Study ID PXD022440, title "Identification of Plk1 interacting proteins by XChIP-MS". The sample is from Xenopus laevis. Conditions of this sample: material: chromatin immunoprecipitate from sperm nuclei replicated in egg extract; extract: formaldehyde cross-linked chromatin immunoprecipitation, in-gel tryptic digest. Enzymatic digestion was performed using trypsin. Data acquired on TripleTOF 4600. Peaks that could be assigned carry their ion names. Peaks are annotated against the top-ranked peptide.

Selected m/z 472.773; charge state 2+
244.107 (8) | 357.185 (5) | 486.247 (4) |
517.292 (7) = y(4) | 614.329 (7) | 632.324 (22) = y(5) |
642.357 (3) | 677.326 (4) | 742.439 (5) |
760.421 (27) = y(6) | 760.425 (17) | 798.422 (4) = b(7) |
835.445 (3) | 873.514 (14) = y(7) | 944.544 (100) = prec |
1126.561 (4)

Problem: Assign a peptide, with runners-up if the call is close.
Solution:
- ALKDQIEK [high]

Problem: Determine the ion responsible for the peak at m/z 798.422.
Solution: The ion b(7) gives the peak at m/z 798.422; it corresponds to the first 7 residues (ALKDQIE), charge 1+.

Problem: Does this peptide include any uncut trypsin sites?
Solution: Missed cleavage count: 1; located after K3.

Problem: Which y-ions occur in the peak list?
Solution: y4, y5, y6 and y7.